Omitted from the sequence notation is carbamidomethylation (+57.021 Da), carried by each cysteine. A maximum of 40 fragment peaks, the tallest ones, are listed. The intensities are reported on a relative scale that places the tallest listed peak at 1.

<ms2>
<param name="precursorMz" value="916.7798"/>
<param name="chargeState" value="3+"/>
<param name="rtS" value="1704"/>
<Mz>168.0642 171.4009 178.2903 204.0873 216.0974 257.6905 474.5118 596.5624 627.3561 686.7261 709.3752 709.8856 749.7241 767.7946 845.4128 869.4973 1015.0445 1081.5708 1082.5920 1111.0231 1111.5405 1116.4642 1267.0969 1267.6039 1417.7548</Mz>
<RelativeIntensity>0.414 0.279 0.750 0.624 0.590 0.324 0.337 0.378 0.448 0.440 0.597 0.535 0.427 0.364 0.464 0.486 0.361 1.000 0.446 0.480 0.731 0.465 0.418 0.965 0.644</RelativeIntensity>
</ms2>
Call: SQPSQPSDHHETPPAAPDKNPQNIR
How sure: fairly high
Modifications: none
Monoisotopic mass: 2747.3012 Da
Backbone bonds with an ion: 6 of 24
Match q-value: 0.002
Protein: Neural cell adhesion molecule L1-like protein (CHL1, A0A6J2CCV9)
Species: Zalophus californianus
Observed mass: 2747.318 Da
Peak assignments: [(627.36, "y5"), (869.50, "y7"), (1081.57, "y9"), (1417.75, "y13"), (709.38, "y13^2"), (1111.02, "y20^2"), (1267.10, "y23^2"), (216.10, "b2"), (1267.60, "y23^2 13C")]

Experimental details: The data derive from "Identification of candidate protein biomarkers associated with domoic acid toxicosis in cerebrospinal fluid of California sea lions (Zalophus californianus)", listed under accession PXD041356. Sample organism: Zalophus californianus. Sample details: material: cerebrospinal fluid; setting: stranded animals in rehabilitation, collected post-mortem. Protein cleavage by trypsin. The instrument used was Orbitrap Fusion Lumos.